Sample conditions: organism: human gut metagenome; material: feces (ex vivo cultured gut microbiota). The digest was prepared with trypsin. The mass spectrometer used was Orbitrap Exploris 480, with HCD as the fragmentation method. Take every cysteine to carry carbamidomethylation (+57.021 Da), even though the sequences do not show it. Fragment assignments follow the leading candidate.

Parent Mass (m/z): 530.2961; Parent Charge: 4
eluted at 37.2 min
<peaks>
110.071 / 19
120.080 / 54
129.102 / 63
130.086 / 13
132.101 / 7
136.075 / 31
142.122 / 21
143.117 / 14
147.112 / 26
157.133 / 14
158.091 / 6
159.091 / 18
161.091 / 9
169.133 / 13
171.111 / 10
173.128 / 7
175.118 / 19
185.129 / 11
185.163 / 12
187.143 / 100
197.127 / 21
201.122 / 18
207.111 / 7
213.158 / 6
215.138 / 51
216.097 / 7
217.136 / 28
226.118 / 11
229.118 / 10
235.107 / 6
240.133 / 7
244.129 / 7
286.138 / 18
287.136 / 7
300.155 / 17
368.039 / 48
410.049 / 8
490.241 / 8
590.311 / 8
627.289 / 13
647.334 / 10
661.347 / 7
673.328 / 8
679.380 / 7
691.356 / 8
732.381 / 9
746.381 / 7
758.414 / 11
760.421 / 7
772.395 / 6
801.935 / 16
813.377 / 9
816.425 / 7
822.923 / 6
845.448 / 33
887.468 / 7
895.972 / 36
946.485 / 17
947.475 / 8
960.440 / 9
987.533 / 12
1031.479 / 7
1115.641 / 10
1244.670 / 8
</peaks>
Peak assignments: [(147.11, "y1 +K"), (987.53, "y8"), (1115.64, "y9 +K"), (1244.67, "y10 +E"), (679.38, "y11(2+) +L"), (758.41, "y13(2+) +GT"), (801.94, "y14(2+) +S"), (845.45, "y15(2+) +S"), (895.97, "y16(2+) +T"), (215.14, "b2 +IT"), (129.10, "y1-18"), (130.09, "y1-17"), (887.47, "y16-17(2+)"), (197.13, "b2-18"), (187.14, "a2")]
Sequence: ITITSSGTLEKDEIDRLVK (99%)
Modified residues: none
Molecular formula: C91H160N24O33
Intensity explained: 40%
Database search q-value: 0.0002